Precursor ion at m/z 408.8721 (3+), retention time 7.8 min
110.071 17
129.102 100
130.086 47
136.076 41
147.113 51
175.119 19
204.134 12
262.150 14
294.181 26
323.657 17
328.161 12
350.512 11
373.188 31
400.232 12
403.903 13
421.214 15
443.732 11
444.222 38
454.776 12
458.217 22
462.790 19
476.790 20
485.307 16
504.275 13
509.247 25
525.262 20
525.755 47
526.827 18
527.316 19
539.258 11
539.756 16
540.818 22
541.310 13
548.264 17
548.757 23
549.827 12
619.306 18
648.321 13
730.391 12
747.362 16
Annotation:
- 129.102: y1-H2O
- 147.113: y1
- 130.086: y1-NH3
- 136.076: imm Y
- 458.217: b8++
- 539.756: b9++
- 421.214: y6++
- 400.232: KDR internal
- 328.161: b6++
Proposed sequence: [-17.0265]-QGSKDRPYYK, 0.90
Monoisotopic mass: 1223.5935 Da
Mass error: +0.8 ppm
Bonds covered: 4 of 9
From protein: Small ribosomal subunit protein bS16 (rpsP, B2UMG5)
Residues: 10-19
Protein's organism: Akkermansia muciniphila

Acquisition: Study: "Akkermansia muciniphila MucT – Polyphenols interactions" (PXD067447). The sample under study is from Akkermansia muciniphila ATCC BAA-835. Cleaved with trypsin. Instrument used: Orbitrap Exploris 480. Fragmentation used: HCD.